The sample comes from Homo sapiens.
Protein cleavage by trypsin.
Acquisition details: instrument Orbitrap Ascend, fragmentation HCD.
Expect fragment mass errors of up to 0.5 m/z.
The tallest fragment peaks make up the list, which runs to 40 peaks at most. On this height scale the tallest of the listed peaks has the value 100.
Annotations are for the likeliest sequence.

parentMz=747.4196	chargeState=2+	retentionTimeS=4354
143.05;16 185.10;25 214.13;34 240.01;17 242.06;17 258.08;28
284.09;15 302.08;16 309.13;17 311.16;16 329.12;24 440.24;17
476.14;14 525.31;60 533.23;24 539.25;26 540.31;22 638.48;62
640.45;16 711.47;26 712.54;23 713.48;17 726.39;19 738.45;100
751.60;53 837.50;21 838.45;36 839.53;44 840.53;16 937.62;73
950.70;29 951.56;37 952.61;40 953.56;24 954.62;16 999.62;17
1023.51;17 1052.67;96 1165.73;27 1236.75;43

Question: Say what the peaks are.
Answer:
185.10,y(1) +R(+10.01)
284.09,y(2) +V
525.31,y(5) +GLA
638.48,y(6) +L
751.60,y(7) +L
937.62,y(8) +W
1052.67,y(9) +D
1165.73,y(10) +I
1236.75,y(11) +A
258.08,b(2) +QE
329.12,b(3) +A
240.01,b(2)-18
311.16,b(3)-18
539.25,b(5)-18
726.39,b(6)-17
838.45,b(7)-18
951.56,b(8)-18
738.45,p-18^2

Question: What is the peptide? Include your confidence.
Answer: QEAIDWLLGLAVR(+10.01) (99%)

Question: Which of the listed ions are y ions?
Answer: y1, y2, y5, y6, y7, y8, y9, y10 and y11.

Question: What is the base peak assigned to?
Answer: The m/z 738.45 peak is p-18^2, meaning the whole peptide after loss of water.